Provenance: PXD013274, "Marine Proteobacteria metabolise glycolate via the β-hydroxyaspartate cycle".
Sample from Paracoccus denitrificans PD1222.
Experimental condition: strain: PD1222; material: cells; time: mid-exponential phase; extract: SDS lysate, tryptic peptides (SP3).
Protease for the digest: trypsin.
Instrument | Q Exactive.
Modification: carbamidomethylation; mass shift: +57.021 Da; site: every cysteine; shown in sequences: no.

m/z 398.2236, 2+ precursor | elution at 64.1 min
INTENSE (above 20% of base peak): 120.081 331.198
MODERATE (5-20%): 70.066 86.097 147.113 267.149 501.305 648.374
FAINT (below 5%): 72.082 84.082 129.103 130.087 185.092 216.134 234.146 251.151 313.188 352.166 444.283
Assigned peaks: {"147.113": "y(1) +K", "234.146": "y(2) +S", "331.198": "y(3) +P", "444.283": "y(4) +L", "501.305": "y(5) +G", "648.374": "y(6) +F", "352.166": "b(3) +FFG", "129.103": "y(1)-H2O", "130.087": "y(1)-NH3", "216.134": "y(2)-H2O", "313.188": "y(3)-H2O", "267.149": "a(2)", "185.092": "PS internal", "70.066": "imm P", "84.082": "imm K-NH3", "86.097": "imm L/I", "120.081": "imm F"}
Peptide call: FFGLPSK - 99%
Modified residues: none; Calculated monoisotopic mass: 794.4327 Da; Precursor error: -0.0 ppm; Matched intensity: 98%; Bonds covered: 6 of 6; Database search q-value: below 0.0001; Protein's organism: Paracoccus denitrificans; Observed mass: 794.433 Da; Residues the ladder does not order: none